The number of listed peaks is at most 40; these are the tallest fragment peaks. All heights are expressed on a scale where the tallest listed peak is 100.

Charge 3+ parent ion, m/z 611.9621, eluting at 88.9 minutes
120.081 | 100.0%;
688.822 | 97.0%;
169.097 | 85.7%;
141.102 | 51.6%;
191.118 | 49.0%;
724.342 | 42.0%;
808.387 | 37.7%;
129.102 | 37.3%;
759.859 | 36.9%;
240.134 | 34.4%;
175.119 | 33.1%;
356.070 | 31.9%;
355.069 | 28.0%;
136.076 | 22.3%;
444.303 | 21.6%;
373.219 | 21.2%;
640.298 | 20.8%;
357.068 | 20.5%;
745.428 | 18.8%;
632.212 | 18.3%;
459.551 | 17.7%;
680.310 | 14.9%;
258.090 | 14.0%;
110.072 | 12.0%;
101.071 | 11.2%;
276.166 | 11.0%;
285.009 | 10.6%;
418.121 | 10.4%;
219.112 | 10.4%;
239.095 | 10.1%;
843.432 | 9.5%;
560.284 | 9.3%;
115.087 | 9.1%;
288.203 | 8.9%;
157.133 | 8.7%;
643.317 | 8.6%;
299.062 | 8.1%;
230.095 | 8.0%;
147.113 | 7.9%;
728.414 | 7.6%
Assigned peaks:
y1 +R	175.119
y2 +L	288.203
y3 +R	444.303
y6 +VSD	745.428
y6^2	373.219
y9^2 +C[+57.0215]VD	560.284
y10^2 +C[+57.0215]	640.298
y11^2 +P	688.822
y12^2 +A	724.342
y13^2 +A	759.859
y14^2 +P	808.387
b2 +AF	219.112
y7-NH3	843.432
y11-NH3^2	680.310
a2	191.118
internal PA-CO	141.102
internal PA	169.097
internal PC[+57.0215]-CO	230.095
internal PAA	240.134
internal PC[+57.0215]	258.090
internal PC[+57.0215]C[+57.0215]	418.121
internal PC[+57.0215]C[+57.0215]VD	632.212
imm(F)	120.081
ID: AFPAAPC[+57.0215]C[+57.0215]VDVSDRLR, probability 99%
PTMs: carbamidomethylation on C7 and carbamidomethylation on C8; Molecular formula: C77H124N24O24S2; Theoretical neutral mass: 1832.8662 Da; Mass error: -0.9 ppm; Share of listed intensity explained: 74%; Bonds covered: 10 of 15; Protein match: Germinal-center associated nuclear protein (MCM3AP, O60318); Position in protein: 1262-1277; Species: Homo sapiens; Neutral mass: 1832.864 Da; Order not shown by the fragments: A1-F2, C8-D10, V11-D13

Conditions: The sample was sourced from Homo sapiens. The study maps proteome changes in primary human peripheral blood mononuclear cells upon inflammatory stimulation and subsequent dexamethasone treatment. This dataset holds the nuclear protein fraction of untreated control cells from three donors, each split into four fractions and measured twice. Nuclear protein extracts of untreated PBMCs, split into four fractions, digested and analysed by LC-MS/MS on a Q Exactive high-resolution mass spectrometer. Conditions of this sample: material: peripheral blood mononuclear cells; treatment: untreated control; extract: nuclear proteins; method: Q Exactive LC-MS/MS. Proteins were digested with trypsin. Which fragmentation method? HCD.